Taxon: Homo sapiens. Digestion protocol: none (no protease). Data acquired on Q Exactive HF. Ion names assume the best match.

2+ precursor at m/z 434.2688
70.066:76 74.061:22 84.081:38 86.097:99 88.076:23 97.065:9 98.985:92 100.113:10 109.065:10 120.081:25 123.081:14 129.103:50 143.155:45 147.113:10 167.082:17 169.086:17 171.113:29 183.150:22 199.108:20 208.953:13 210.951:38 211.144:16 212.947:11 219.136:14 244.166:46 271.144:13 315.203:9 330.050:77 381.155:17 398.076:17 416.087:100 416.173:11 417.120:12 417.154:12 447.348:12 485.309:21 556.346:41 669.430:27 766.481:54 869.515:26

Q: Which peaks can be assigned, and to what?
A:
147.113: y1
244.166: y2
315.203: y3
485.309: y5
556.346: y6
669.430: y7
766.481: y8
199.108: b2
129.103: y1-H2O
74.061: a1
171.113: a2
70.066: P immonium
84.081: K-NH3 immonium
86.097: L/I immonium

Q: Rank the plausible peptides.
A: TPLAGLAPK
Assignment confidence: secure, 99%

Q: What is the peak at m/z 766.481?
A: m/z 766.481 corresponds to y8, i.e. the last 8 residues (PLAGLAPK), charge 1+.

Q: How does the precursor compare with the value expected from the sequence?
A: Using the theoretical m/z of 434.2686, one obtains an error of +0.6 ppm.